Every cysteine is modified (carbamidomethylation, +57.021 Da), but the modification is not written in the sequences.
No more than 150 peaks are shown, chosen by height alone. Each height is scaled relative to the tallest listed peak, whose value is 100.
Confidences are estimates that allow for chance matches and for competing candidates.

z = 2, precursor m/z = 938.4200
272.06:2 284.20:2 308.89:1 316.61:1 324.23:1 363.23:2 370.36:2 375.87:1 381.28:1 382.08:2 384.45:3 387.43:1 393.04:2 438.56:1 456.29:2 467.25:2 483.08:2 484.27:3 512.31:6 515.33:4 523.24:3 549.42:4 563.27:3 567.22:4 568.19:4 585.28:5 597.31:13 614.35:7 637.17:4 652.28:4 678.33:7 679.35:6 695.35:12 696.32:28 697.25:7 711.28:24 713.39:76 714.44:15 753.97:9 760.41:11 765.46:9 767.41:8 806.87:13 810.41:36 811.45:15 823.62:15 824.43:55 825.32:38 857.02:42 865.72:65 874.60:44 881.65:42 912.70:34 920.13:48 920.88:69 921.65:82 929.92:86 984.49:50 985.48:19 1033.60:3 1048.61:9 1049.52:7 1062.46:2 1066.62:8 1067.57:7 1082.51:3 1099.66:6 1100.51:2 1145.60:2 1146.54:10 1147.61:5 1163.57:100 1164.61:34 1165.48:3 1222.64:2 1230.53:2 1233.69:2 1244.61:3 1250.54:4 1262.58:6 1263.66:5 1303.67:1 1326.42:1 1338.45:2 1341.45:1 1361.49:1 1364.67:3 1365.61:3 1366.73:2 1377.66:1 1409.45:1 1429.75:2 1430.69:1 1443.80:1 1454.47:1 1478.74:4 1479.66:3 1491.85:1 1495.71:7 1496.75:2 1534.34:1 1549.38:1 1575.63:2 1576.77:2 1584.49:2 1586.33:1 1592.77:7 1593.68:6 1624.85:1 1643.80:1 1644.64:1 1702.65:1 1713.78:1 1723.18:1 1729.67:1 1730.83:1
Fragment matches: y2+ +HK (284.20); y4+ +NN (512.31); y6+ +SN (713.39); y8+ +RN[Deamidated] (984.49); y9+ +D (1099.66); y10+ +Y (1262.58); y15++ (881.65); b6+ (614.35); b9+ +YDR (1048.61); b10+ +N[Deamidated] (1163.57); b11+ +S (1250.54); b12+ +N (1364.67); b13+ +N (1478.74); b14+ +N (1592.77); b15++ +H (865.72); y6-H2O+ (695.35); y6-NH3+ (696.32); y7-H2O+ (810.41); y9-NH3+ (1082.51); y10-H2O+ (1244.61); b4-NH3+ (370.36); b5-NH3+ (484.27); b6-NH3+ (597.31); b7-NH3+ (760.41); b10-NH3+ (1146.54); b14-NH3+ (1575.63); a11+ (1222.64); y6-NH3+ isotope (697.25); y6+ isotope (714.44); y7-H2O+ isotope (811.45); y8+ isotope (985.48); b9+ isotope (1049.52); y9+ isotope (1100.51); b10-NH3+ isotope (1147.61); b10+ isotope (1164.61); y10+ isotope (1263.66); b12+ isotope (1365.61); b13+ isotope (1479.66); b14-NH3+ isotope (1576.77); b14+ isotope (1593.68)
Match: NTGNNLYDRN[Deamidated]SNNNHK
Confidence: almost certain
Calculated mass: 1874.8256 Da
Explained intensity: 47%
Bonds covered: 11 of 15
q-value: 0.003
Protein: SWI/SNF chromatin-remodeling complex subunit SWI1 (SWI1, P09547)
Species: Saccharomyces cerevisiae
Observed mass: 1874.825 Da
Residues whose order the peaks leave open: T2-L6

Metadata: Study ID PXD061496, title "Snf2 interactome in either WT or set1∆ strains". Organism: Saccharomyces cerevisiae. The sample: material: Snf2-GFP affinity purification; extract: GFP nanobody pull-down, in-gel trypsin digest. Proteolytic enzyme: trypsin. Acquisition instrument: Orbitrap Fusion. Fragment m/z values are accurate only to about 0.5.